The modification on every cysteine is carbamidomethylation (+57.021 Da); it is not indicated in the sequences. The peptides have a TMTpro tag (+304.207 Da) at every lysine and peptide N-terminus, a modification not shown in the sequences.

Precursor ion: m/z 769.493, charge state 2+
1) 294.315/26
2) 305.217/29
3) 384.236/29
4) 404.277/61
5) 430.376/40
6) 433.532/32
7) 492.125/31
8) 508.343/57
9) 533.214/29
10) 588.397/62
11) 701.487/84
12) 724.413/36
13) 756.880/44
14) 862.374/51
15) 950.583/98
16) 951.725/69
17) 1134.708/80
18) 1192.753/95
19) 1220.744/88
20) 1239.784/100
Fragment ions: y2 = 508.343; y4 = 724.413; y6 = 950.583; y8 = 1134.708; b1 = 404.277; b3 = 588.397; b4 = 701.487
Top hit: VAIIITDGK, 98%
Mods: only the fixed ones
Formula: C58[13C]14H126N12[15N]4O19
Monoisotopic mass: 1536.9736 Da
Bond coverage: 5 of 8
From protein: Collagen alpha-1(XII) chain (COL12A1, Q99715)
Protein positions: 244-252
Organism: Homo sapiens
Precursor neutral mass: 1536.971 Da

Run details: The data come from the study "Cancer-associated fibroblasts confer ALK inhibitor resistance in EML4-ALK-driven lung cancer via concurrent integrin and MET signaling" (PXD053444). Source species: Homo sapiens. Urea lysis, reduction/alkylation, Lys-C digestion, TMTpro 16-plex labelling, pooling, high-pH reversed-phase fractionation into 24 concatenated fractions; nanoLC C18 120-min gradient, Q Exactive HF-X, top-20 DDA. Conditions of this sample: run type: fraction series; extract: whole proteome (no phospho-enrichment); tmt channels: vehicle (DMSO) or ALK inhibitor (AL1), monoculture or coculture with fibroblasts, 4 replicates each; fraction: 22.